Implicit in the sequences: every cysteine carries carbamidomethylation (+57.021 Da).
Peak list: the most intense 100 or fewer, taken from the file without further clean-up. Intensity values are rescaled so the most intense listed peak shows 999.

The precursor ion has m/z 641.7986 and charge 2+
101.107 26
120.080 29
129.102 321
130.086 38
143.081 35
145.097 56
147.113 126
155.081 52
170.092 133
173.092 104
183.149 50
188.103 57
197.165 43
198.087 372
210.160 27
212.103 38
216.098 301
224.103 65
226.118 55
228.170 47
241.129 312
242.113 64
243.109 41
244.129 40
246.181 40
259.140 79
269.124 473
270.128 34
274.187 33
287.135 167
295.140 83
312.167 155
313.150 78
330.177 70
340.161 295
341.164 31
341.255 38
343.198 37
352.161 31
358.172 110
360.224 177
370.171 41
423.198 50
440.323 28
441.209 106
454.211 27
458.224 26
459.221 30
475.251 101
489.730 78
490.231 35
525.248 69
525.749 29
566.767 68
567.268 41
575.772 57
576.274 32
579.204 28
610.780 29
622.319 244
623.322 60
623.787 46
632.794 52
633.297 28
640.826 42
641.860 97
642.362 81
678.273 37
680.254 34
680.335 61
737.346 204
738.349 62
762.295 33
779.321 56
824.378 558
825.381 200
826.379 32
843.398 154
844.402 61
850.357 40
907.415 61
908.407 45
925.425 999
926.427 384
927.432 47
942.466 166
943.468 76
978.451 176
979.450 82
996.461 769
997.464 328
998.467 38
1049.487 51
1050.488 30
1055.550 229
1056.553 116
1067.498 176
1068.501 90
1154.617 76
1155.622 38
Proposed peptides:
1. GGTAATSDFDNVK | near certain
Chemical formula: C53H83N15O22 | Monoisotopic mass: 1281.5837 Da | Bond coverage: 10 of 12 | Measured neutral mass: 1281.583 Da
Explained peaks: 925.425 is y8 | 996.461 is y9 | 824.378 is y7 | 269.124 is b4-H2O | 926.427 is y8+i | 198.087 is b3-H2O | 997.464 is y9+i | 129.102 is y1-H2O | 216.098 is b3 | 340.161 is b5-H2O | 622.319 is y5 | 737.346 is y6 | 825.381 is y7+i | 360.224 is y3 | 1067.498 is y10 | 978.451 is y9-H2O | 287.135 is b4 | 147.113 is y1 | 358.172 is b5 | 441.209 is b6-H2O | 173.092 is internal-TA | 475.251 is y4 | 1068.501 is y10+i | 979.450 is y9-H2O+i | 259.140 is a4 | 489.730 is y9-H2O²⁺ | 330.177 is a5 | 525.248 is y10-H2O²⁺ | 738.349 is y6+i | 907.415 is y8-H2O | 623.322 is y5+i | 188.103 is a3 | 575.772 is y11-H2O²⁺ | 145.097 is internal-TA-CO | 226.118 is internal-TAA-H2O | 632.794 is precursor-H2O²⁺ | 155.081 is internal-TA-H2O | 1049.487 is y10-H2O | 927.432 is y8+2i | 246.181 is y2 | 244.129 is internal-TAA | 130.086 is y1-NH3 | 998.467 is y9+2i | 343.198 is y3-NH3 | 490.231 is y9-H2O²⁺+i | 143.081 is internal-AA | 270.128 is b4-H2O+i | 826.379 is y7+2i | 576.274 is y11-H2O²⁺+i | 341.164 is b5-H2O+i | 1050.488 is y10-H2O+i | 459.221 is b6 | 525.749 is y10-H2O²⁺+i | 120.080 is imm. F | 633.297 is precursor-H2O²⁺+i | 454.211 is y8-H2O²⁺ | 101.107 is imm. K | 458.224 is y4-NH3
Probable second peptide in the scan: KVIVYNSNFAK (2+), giving 228.170 is b2 | 341.255 is b3 | 440.323 is b4 | 680.335 is y6 | 843.398 is y7 | 942.466 is y8 | 1055.550 is y9 | 1154.617 is y10

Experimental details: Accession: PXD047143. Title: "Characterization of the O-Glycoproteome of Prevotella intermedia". Source species: Prevotella intermedia ATCC 25611 = DSM 20706. Recorded for this sample: strain: ATCC 25611. Protein digestion was performed with trypsin. The experiment used Orbitrap Fusion Lumos as its mass spectrometer.